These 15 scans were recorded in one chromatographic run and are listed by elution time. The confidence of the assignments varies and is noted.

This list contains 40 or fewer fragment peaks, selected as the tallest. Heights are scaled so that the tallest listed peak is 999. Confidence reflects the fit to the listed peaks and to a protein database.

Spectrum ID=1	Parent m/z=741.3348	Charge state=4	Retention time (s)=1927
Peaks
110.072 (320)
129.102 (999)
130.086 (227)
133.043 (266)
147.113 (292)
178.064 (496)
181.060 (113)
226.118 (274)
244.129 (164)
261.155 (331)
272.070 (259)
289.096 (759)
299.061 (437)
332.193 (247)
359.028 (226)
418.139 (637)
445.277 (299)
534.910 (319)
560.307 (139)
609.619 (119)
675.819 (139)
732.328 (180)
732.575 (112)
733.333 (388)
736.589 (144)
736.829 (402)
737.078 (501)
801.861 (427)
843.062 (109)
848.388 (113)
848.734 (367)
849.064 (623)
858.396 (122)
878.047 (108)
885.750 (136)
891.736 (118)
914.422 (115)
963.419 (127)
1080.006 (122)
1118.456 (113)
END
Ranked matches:
1. C[Carbamidomethyl]QEPC[Carbamidomethyl]KDTVQIHDTTGKDC[Carbamidomethyl]QDIANK via the M+1 peak - almost certain, 99%
Calculated mass: 2960.3063 Da; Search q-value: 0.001; From protein: Fibrinogen C-terminal domain-containing protein (FGG, A0ABI7Z2I8); Protein's organism: Felis catus
Explained peaks: imm H 110.072, y1-H2O+ 129.102, y1-NH3+ 130.086, a1+ 133.043, y1+ 147.113, y2-NH3+ 244.129, y2+ 261.155, b2-NH3+ 272.070, b2+ 289.096, y3+ 332.193, b3+ 418.139, y4+ 445.277, y14+++ 534.910, y5+ 560.307, y12++ 675.819, y13++ 733.333, p-NH3++++ 736.829, p-NH3++++ iso1 737.078, y14++ 801.861, y7+ 848.388, y22+++ 848.734, y22+++ iso1 849.064, y15++ 858.396, y8+ 963.419, y19++ 1080.006, b9+ 1118.456

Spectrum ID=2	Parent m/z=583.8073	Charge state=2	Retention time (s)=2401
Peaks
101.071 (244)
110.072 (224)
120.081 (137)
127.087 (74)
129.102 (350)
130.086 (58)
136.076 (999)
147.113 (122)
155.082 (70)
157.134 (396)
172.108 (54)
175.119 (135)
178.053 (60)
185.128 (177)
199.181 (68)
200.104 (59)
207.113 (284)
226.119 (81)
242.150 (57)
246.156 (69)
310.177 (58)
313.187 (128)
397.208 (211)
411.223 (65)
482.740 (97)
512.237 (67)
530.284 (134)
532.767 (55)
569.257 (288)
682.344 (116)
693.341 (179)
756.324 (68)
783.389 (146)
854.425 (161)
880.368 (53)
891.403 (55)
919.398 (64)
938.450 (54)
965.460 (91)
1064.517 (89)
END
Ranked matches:
1. ALQATIGN[Deamidated]SYK - almost certain, 99%
Calculated mass: 1165.5979 Da; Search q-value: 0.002; From protein: Lysosome-associated membrane glycoprotein 1 (LAMP1, A0ABI8A9Y9); Protein's organism: Felis catus
Explained peaks: imm Q 101.071, y1-H2O+ 129.102, y1-NH3+ 130.086, imm Y 136.076, y1+ 147.113, a2+ 157.134, int(QA-CO) 172.108, b2+ 185.128, int(QA) 200.104, int(LQ) 242.150, y2+ 310.177, b3+ 313.187, y3+ 397.208, y9-H2O++ 482.740, y4+ 512.237, y5+ 569.257, y6+ 682.344, y7+ 783.389, y8+ 854.425, y9-NH3+ 965.460

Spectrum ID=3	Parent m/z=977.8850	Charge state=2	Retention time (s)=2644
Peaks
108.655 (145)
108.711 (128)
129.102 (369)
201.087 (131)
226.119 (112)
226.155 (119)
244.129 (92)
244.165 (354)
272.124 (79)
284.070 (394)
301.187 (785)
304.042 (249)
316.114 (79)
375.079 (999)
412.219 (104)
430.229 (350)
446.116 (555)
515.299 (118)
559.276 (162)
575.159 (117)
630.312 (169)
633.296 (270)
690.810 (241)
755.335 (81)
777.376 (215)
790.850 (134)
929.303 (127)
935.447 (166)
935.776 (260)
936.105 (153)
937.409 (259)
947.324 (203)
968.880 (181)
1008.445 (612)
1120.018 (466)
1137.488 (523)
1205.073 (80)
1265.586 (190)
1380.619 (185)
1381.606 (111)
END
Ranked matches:
1. C[Pyro-carbamidomethyl]C[Carbamidomethyl]AAEDKEAC[Carbamidomethyl]FAEEGPK - highly likely, 90%
Calculated mass: 1953.7543 Da; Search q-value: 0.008; From protein: Albumin (ALB, P49064); Protein's organism: Felis catus
Explained peaks: y1-H2O+ 129.102, int(AE) 201.087, y2-H2O+ 226.155, int(DK) 244.129, y2+ 244.165, int(AAE) 272.124, y3+ 301.187, b2+ 304.042, int(AED) 316.114, b3+ 375.079, y4-H2O+ 412.219, y4+ 430.229, b4+ 446.116, y5+ 559.276, b5+ 575.159, y6+ 630.312, y11++ 633.296, y12++ 690.810, y13++ 755.335, y7+ 777.376, y14++ 790.850, y8+ 937.409, b8+ 947.324, p-H2O++ 968.880, y9+ 1008.445, y10+ 1137.488, y11+ 1265.586, y12+ 1380.619

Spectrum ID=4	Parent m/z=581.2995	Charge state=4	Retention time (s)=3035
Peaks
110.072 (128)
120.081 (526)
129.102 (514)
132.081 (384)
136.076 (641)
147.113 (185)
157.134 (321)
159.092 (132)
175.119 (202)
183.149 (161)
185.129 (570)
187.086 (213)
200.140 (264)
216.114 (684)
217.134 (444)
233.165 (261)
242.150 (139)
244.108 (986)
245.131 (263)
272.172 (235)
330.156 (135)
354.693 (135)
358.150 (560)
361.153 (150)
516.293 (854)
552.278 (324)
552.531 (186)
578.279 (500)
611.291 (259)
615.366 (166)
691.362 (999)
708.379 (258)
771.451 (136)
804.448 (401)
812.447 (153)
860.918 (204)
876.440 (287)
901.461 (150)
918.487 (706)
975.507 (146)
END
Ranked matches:
1. IPFLQ[Deamidated]SGTSYKELM[Oxidation]PHDLAR via the M+2 peak - less likely, 25%
2. IPFLQSGTSYKELM[Oxidation]PHDLAR via the M+3 peak - less likely, 5%
Deamidation and a 13C precursor both add about 1 Da.
Explained peaks for the first candidate: imm H 110.072, imm F 120.081, imm Y 136.076, y1+ 175.119, a2+ 183.149, y6++ 354.693, y6-NH3+ 691.362, y6+ 708.379, y15++ 860.918

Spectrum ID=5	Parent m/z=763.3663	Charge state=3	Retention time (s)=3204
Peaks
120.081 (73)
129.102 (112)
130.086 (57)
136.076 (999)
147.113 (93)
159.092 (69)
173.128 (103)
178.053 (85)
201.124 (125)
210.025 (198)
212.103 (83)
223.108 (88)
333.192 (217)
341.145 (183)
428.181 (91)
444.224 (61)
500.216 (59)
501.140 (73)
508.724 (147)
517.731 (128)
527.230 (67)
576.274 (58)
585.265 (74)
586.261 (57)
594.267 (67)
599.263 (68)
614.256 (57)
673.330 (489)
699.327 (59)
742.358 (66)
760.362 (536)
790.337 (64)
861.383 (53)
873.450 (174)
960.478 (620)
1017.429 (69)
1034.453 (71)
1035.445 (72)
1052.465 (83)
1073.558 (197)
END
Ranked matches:
1. QSNN[Deamidated]KYAASSYLSLSPNEWK - about even, 40%
2. QSN[Deamidated]NKYAASSYLSLSPNEWK - about even, 40%
The fragments leave the site open.
Explained peaks for the first candidate: y1-H2O+ 129.102, y1-NH3+ 130.086, imm Y 136.076, y1+ 147.113, imm W 159.092, int(LS-CO) 173.128, int(LS) 201.124, int(PN) 212.103, y3-NH3++ 223.108, y2+ 333.192, int(PNE) 341.145, y3-H2O+ 444.224, b10-H2O++ 517.731, y4+ 576.274, b11-H2O++ 599.263, y5+ 673.330, y6-H2O+ 742.358, y6+ 760.362, b7-NH3+ 790.337, y7+ 873.450, y8+ 960.478, b10-H2O+ 1034.453, b10-NH3+ 1035.445, b10+ 1052.465, y9+ 1073.558

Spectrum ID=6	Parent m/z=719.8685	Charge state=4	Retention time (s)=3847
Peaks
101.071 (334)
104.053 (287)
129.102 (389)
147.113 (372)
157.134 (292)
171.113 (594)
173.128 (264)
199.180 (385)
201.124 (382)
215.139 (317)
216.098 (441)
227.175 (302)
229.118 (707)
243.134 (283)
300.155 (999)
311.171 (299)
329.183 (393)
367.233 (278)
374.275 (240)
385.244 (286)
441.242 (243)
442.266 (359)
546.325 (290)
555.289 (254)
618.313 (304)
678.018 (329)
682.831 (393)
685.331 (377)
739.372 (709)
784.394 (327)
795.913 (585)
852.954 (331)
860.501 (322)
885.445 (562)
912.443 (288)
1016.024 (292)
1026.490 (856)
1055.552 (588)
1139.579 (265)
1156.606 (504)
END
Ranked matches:
1. ISQLTNMGPTELLIEMEDWKGDKVK via the M+1 peak - about even, 50%
2. ISQLTN[Deamidated]MGPTELLIEMEDWKGDKVK - about even, 45%
Deamidation and a 13C precursor both add about 1 Da.
From protein: Fibrinogen beta chain (FGB, A0ABI7Z0Z5); Protein's organism: Felis catus
Explained peaks for the first candidate: imm Q 101.071, imm M 104.053, y1-H2O+ 129.102, y1+ 147.113, a2+ 173.128, b2+ 201.124, b3-H2O+ 311.171, b3+ 329.183, y3+ 374.275, b4+ 442.266, y5+ 546.325, y10++ 618.313, y11++ 682.831, y12++ 739.372, y13++ 795.913, y7+ 860.501, y17++ 1016.024, b10-NH3+ 1026.490

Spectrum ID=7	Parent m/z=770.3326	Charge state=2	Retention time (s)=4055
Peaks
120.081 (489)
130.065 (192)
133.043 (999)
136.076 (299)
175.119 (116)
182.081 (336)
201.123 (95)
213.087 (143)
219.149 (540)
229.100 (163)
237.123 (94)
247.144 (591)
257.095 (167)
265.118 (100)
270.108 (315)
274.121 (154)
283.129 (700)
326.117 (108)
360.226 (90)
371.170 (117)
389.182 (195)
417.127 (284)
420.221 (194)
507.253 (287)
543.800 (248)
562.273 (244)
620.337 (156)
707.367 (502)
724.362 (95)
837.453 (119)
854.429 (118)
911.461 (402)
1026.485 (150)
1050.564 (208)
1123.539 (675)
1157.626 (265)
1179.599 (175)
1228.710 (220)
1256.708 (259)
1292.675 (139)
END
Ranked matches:
1. C[Pyro-carbamidomethyl]LC[Carbamidomethyl]PDGFSLSSTGR - more likely than not, 75%
Explained peaks: imm F 120.081, imm C(cam) 133.043, y1+ 175.119, a2+ 229.100, b2+ 257.095, int(PDG) 270.108, b3+ 417.127, y4+ 420.221, y5+ 507.253, y11++ 562.273, y6+ 620.337, y7+ 707.367, y8+ 854.429, y9+ 911.461, y10+ 1026.485, y11+ 1123.539

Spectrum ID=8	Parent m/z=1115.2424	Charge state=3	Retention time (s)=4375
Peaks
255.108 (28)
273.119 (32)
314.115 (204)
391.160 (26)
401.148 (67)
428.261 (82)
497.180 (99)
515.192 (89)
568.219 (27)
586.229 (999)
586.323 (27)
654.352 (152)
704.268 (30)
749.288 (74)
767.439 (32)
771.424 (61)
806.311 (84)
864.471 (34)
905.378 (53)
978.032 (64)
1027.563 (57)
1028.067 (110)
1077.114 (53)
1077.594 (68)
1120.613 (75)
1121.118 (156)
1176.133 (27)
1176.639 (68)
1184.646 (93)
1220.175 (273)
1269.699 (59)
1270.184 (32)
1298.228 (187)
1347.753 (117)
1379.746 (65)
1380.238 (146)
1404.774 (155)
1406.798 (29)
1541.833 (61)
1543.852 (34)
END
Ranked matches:
1. C[Pyro-carbamidomethyl]VASNAYGVAQSVVNLSVHGPPTVSVLPEGPVR - more likely than not, 70%
Explained peaks: int(ASN-H2O) 255.108, int(ASN) 273.119, b3+ 314.115, b4+ 401.148, y4+ 428.261, b5-H2O+ 497.180, b5+ 515.192, b6-H2O+ 568.219, b6+ 586.229, y6+ 654.352, b7+ 749.288, y7+ 767.439, y15++ 771.424, b8+ 806.311, y17++ 864.471, b9+ 905.378, y19++ 978.032, y20++ 1027.563, y20++ iso1 1028.067, y21++ 1077.114, y22++ 1120.613, y22++ iso1 1121.118, y23-NH3++ 1176.133, y23-NH3++ iso1 1176.639, y23++ 1184.646, y24++ 1220.175, y25++ 1269.699, y26++ 1298.228, y13+ 1347.753, y27++ 1379.746, y27++ iso1 1380.238, y14+ 1404.774, y15+ 1541.833

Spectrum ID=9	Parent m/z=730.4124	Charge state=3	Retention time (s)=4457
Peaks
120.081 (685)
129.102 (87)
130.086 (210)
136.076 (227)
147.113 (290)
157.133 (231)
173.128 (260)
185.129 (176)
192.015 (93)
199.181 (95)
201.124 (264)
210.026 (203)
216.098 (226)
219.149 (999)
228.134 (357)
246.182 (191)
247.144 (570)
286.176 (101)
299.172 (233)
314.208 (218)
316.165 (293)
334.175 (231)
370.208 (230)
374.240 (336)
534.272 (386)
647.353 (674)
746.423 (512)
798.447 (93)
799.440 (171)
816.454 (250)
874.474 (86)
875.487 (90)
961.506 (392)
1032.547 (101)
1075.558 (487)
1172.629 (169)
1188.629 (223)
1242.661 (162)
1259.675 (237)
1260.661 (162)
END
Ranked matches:
1. VFSLAANLIAINSQVLC[Carbamidomethyl]GAVK via the M+1 peak - almost certain, 99%
Calculated mass: 2187.2086 Da; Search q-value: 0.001; From protein: Complement C3 (C3, A0ABI8ASK7); Protein's organism: Felis catus
Explained peaks: imm F 120.081, y1-H2O+ 129.102, y1-NH3+ 130.086, y1+ 147.113, int(LA-CO) 157.133, int(SL-CO) 173.128, int(LA) 185.129, int(SL) 201.124, int(SQ) 216.098, a2+ 219.149, int(NL) 228.134, y2+ 246.182, b2+ 247.144, int(ANL) 299.172, b3-H2O+ 316.165, b3+ 334.175, int(LAAN) 370.208, y4+ 374.240, y5+ 534.272, y6+ 647.353, y7+ 746.423, b8-H2O+ 798.447, b8-NH3+ 799.440, b8+ 816.454, y8+ 874.474, y9+ 961.506, y10+ 1075.558, y11+ 1188.629, y12-NH3+ 1242.661, y12+ 1259.675

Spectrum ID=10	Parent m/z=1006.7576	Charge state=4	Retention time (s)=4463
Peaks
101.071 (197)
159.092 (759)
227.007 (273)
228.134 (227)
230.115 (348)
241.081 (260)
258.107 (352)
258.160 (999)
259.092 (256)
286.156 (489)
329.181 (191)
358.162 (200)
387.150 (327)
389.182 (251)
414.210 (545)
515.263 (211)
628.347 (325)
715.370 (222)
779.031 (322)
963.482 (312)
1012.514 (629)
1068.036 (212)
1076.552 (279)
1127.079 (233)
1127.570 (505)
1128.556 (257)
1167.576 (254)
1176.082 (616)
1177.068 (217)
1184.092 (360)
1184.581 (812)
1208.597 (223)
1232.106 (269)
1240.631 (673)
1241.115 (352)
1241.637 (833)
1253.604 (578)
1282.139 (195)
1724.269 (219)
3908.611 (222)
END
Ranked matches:
1. WVQTLSDQVQEEVLNTQVTQELTVLM[Oxidation]EETMKEVK via the M+2 peak - about even, 50%
2. WVQTLSDQVQEEVLNTQVTQELTVLMEETM[Oxidation]KEVK via the M+2 peak - about even, 40%
The fragments leave the site open.
From protein: Apolipoprotein E (NOP53, A0ABI7Y791); Protein's organism: Felis catus
Explained peaks for the first candidate: imm Q 101.071, imm W 159.092, int(VQ) 228.134, int(QT) 230.115, int(EE-H2O) 241.081, int(QE) 258.107, a2+ 258.160, int(EE) 259.092, b2+ 286.156, int(VQT) 329.181, int(EEV) 358.162, int(QEE) 387.150, b3+ 414.210, b4+ 515.263, b5+ 628.347, b6+ 715.370, y17++ 1012.514, y18-NH3++ 1068.036, y18++ 1076.552, y19++ 1127.079, b10-H2O+ 1167.576, y20++ 1184.092, y21-NH3++ 1232.106, y21++ 1240.631, y10+ 1253.604

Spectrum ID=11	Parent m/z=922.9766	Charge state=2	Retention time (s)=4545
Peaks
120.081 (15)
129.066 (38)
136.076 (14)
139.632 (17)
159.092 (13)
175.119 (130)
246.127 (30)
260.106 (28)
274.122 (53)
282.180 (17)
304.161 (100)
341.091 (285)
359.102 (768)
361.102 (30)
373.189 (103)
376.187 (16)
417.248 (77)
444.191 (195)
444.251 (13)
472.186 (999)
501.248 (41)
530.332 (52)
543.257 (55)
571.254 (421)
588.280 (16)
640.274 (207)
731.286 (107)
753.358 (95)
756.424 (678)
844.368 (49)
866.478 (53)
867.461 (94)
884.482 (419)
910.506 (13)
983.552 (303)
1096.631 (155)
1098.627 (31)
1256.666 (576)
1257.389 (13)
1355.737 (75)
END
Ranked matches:
1. C[Carbamidomethyl]SQLVC[Carbamidomethyl]LVQPELIER via the M+1 peak - almost certain, 99%
Calculated mass: 1842.9332 Da; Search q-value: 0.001; From protein: SMB domain-containing protein (TINAG, A0ABI7X2L2); Protein's organism: Felis catus
Explained peaks: y1+ 175.119, int(C[Carbamidomethyl]L-CO) 246.127, int(VC[Carbamidomethyl]) 260.106, int(C[Carbamidomethyl]L) 274.122, y2+ 304.161, b3-NH3+ 359.102, int(LVC[Carbamidomethyl]) 373.189, y3+ 417.248, b4-NH3+ 472.186, int(QLVC[Carbamidomethyl]) 501.248, y4+ 530.332, b5-NH3+ 571.254, b5+ 588.280, b6-NH3+ 731.286, y6+ 756.424, b7-NH3+ 844.368, y7-H2O+ 866.478, y7-NH3+ 867.461, y7+ 884.482, y8+ 983.552, y9+ 1096.631, y10+ 1256.666, y11+ 1355.737

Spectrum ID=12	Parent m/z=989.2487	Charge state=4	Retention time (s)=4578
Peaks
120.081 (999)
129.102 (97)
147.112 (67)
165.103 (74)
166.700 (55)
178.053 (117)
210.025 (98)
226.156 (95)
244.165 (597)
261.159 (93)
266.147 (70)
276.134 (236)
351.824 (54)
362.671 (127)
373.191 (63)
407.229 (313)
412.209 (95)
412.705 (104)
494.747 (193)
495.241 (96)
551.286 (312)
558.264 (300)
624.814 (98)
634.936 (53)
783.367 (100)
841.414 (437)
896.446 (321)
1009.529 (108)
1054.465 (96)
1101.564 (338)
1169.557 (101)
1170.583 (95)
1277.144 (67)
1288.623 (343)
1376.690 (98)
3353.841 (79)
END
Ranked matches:
1. RSDAQPSVFLFQPSLDELHTGSASIVC[Carbamidomethyl]ILNDFYPK via the M+2 peak - highly likely, 90%
Calculated mass: 3950.9513 Da; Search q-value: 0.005
Explained peaks: imm F 120.081, y1-H2O+ 129.102, y1+ 147.112, y2-H2O+ 226.156, y2+ 244.165, int(FL) 261.159, int(FQ) 276.134, b7-H2O++ 362.671, int(IVC[Carbamidomethyl]) 373.191, y3+ 407.229, b8-H2O++ 412.209, b8-NH3++ 412.705, b9++ 494.747, b10++ 551.286, b5+ 558.264, b11++ 624.814, y6+ 783.367, b8+ 841.414, y7+ 896.446, y8+ 1009.529, b10+ 1101.564, y9+ 1169.557, y23++ 1288.623, b12+ 1376.690

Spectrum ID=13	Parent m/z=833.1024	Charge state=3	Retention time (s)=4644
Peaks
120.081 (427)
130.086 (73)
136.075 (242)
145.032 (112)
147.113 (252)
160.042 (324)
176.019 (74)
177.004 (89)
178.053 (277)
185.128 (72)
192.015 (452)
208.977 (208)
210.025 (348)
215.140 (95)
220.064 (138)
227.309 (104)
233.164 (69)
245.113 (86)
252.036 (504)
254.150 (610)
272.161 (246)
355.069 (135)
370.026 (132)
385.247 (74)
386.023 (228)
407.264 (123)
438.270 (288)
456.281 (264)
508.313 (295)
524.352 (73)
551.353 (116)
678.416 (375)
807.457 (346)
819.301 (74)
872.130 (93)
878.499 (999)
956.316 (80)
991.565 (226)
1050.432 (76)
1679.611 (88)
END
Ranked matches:
1. GTLLALTENNFDDTIAEGITFIK via the M+1 peak - highly likely, 90%
Calculated mass: 2495.2795 Da; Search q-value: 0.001; From protein: protein disulfide-isomerase (TXNDC5, A0ABI7XHH0); Protein's organism: Felis catus
Explained peaks: imm F 120.081, y1-NH3+ 130.086, y1+ 147.113, int(LA) 185.128, int(TL) 215.140, b3-H2O+ 254.150, b3+ 272.161, b4+ 385.247, y3+ 407.264, b5-H2O+ 438.270, b5+ 456.281, y4+ 508.313, b6-H2O+ 551.353, y6+ 678.416, y7+ 807.457, y8+ 878.499

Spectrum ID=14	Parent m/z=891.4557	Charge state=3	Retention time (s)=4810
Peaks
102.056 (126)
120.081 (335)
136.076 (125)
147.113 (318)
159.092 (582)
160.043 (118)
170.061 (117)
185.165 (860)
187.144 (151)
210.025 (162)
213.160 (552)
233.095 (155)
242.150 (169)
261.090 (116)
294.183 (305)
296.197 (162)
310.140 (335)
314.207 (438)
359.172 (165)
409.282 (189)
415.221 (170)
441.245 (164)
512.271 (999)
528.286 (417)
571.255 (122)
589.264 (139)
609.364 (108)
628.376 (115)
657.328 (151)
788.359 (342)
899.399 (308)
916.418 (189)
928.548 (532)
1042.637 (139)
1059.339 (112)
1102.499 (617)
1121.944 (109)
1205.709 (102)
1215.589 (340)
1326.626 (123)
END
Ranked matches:
1. IVTIAEPFNTELQLWQMESFFK via the M+1 peak - almost certain, 99%
Calculated mass: 2670.3404 Da; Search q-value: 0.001; From protein: Aminopeptidase (ENPEP, A0ABI7YXB6); Protein's organism: Felis catus
Explained peaks: imm E 102.056, imm F 120.081, y1+ 147.113, imm W 159.092, a2+ 185.165, b2+ 213.160, int(ME-CO) 233.095, int(LQ) 242.150, int(ME) 261.090, y2+ 294.183, b3-H2O+ 296.197, b3+ 314.207, int(PFN) 359.172, b4-H2O+ 409.282, int(TIAE) 415.221, y3+ 441.245, y4+ 528.286, int(PFNTE) 589.264, b6-H2O+ 609.364, y5+ 657.328, y6+ 788.359, y7-NH3+ 899.399, y7+ 916.418, y8+ 1102.499, y9+ 1215.589, y10-NH3+ 1326.626

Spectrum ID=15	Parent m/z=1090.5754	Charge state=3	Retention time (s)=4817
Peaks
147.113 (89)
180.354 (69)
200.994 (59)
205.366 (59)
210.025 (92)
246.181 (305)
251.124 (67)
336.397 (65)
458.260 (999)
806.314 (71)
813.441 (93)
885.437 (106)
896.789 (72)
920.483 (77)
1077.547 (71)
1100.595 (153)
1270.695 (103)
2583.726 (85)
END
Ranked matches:
1. ASLDRPFTSLETAFYSIVGLSSLGAQVPDVK via the M+1 peak - about even, 60%
Explained peaks: y1+ 147.113, y2+ 246.181, y4+ 458.260, y8+ 813.441, y11+ 1100.595, y13+ 1270.695

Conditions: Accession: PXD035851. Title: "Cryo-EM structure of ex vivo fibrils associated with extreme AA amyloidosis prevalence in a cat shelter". The biological material was derived from Felis catus. The sample: strain: domestic short hair; material: kidney; health: AA amyloidosis with renal failure; setting: animal shelter. The peptides come from proteins digested with trypsin. Fragmentation was carried out by HCD, with Q Exactive as the instrument.